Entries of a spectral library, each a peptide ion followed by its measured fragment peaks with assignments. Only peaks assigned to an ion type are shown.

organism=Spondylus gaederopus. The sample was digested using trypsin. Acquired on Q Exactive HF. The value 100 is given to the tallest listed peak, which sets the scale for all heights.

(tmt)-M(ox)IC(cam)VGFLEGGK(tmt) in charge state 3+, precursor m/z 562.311
120.081 100 immonium F
133.043 10 immonium C(cam)
215.139 8 internal-LE-CO
230.170 48 whole tag
243.134 8 internal-LE
376.275 14 y1
377.205 11 b1
433.297 23 y2
462.295 12 a2
490.291 14 b2
490.320 95 y3
586.323 14 b3-CH4SO
601.352 14 y4-H2O
619.363 61 y4
650.322 31 b3
685.392 10 b4-CH4SO
732.448 16 y5
742.414 46 b5-CH4SO
749.390 15 b4
806.412 74 b5
889.483 23 b6-CH4SO
925.486 14 a6
953.481 28 b6
Chance of being right: 99%

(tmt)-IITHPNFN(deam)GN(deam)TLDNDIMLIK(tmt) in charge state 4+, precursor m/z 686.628
104.053 15 immonium M
230.077 15 internal-DN
230.170 34 whole tag
345.104 12 internal-DND
376.275 83 y1
456.338 12 b2
489.360 100 y2
557.387 30 b3
602.445 62 y3
666.451 22 a4
676.436 12 b4-H2O
694.446 71 b4
733.486 63 y4
905.542 39 b6
1024.615 21 a7
1052.611 34 b7
1167.638 43 b8
1224.660 18 b9
1339.687 68 b10
1422.726 68 b11-H2O
1440.733 55 b11
1535.807 16 b12-H2O
1553.818 13 b12
1668.855 48 b13
1879.891 22 b15-H2O
1897.915 64 b15
Chance of being right: 95%

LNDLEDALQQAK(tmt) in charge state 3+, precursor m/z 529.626
101.071 22 immonium Q
228.135 8 b2
230.170 100 whole tag
316.114 7 internal-EDA
326.135 6 b3-NH3
343.161 26 b3
358.161 7 internal-DLE
376.276 50 y1
447.313 62 y2
557.362 12 y3-H2O
558.345 19 y3-NH3
575.372 40 y3
685.425 16 y4-H2O
686.404 20 y4-NH3
703.431 11 y4
Chance of being right: 99%